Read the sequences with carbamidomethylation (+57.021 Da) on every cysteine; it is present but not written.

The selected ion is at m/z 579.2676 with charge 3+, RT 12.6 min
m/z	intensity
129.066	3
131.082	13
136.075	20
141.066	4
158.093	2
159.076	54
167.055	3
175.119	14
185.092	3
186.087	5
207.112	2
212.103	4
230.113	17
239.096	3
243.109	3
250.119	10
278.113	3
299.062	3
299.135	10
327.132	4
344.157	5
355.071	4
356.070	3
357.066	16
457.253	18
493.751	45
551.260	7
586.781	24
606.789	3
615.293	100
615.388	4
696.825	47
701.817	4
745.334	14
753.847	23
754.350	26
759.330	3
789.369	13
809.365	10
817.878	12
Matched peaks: 129.066 GA internal, 131.082 a(2), 136.075 immonium Y, 141.066 b(2)-H2O, 158.093 y(1)-NH3, 159.076 b(2), 175.119 y(1), 186.087 AN internal, 212.103 b(3)-H2O, 230.113 b(3), 243.109 NQ internal, 250.119 NY-CO internal, 278.113 NY internal, 327.132 b(4)-NH3, 344.157 b(4), 457.253 y(4), 493.751 y(8)²⁺, 551.260 y(9)²⁺, 586.781 y(10)²⁺, 615.293 y(11)²⁺, 696.825 y(12)²⁺, 745.334 y(13)-NH3²⁺, 753.847 y(13)²⁺, 754.350 y(13)²⁺ iso1, 789.369 y(14)²⁺, 809.365 y(15)-NH3²⁺, 817.878 y(15)²⁺
Top hit: TGANYGADNQMRPGQR
P(correct): 0.99
Elemental formula: C69H110N26O25S; Bond coverage: 10 of 15; Protein match: Glucoamylase (CCNA_02365, A0A0H3C8W2)

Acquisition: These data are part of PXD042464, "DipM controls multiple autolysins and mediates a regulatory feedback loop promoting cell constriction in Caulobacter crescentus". In terms of species, the sample is from Caulobacter vibrioides. Sample conditions: strain: NA1000 derivative; material: cells; extract: anti-FLAG co-immunoprecipitation after formaldehyde crosslinking. Proteins were digested with trypsin. Mass spectrometer: Q Exactive Plus. Fragmentation method: HCD.